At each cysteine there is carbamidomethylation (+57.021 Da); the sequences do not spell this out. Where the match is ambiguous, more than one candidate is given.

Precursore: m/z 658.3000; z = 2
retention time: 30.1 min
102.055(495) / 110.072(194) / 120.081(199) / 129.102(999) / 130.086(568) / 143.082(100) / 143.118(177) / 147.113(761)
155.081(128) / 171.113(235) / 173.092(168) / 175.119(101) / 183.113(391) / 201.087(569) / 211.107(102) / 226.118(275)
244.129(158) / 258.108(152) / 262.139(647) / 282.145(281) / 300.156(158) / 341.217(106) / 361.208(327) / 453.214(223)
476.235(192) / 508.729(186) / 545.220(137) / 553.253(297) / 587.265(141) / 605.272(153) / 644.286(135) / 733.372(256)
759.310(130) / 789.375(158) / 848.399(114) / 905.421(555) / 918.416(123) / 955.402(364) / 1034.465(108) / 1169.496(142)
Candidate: (-17.03)-QVAEGDKEDVDK (fairly confident)
Chemical formula: C54H86N14O24; Monoisotopic mass: 1314.5939 Da; Error: -6.5 ppm; Explained intensity: 83%; From protein: Aldehyde dehydrogenase, mitochondrial (ALDH2, P05091); Species: Homo sapiens; Measured neutral mass: 1314.585 Da
Peak identities: {"102.055": "imm. E", "129.102": "y1-18", "130.086": "y1-17", "143.118": "VA-28 internal", "147.113": "y1", "171.113": "VA internal", "173.092": "AE-28 internal", "183.113": "a2", "201.087": "AE internal", "211.107": "b2", "244.129": "y2-18", "258.108": "AEG internal", "262.139": "y2", "282.145": "b3", "300.156": "VAE internal", "361.208": "y3", "453.214": "y8(2+)", "476.235": "y4", "508.729": "y9-18(2+)", "553.253": "y10(2+)", "587.265": "y5-18", "605.272": "y5", "733.372": "y6", "848.399": "y7", "905.421": "y8", "955.402": "b9", "1034.465": "y9", "1169.496": "b11"}

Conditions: The sample material stems from Homo sapiens. The sample: material: colon mucosa biopsy (sigmoid); clinical group: ulcerative colitis (non-inflamed tissue); method: nanoLC C18, Q Exactive Plus, positive DDA, label-free. Fragment ions were generated by HCD.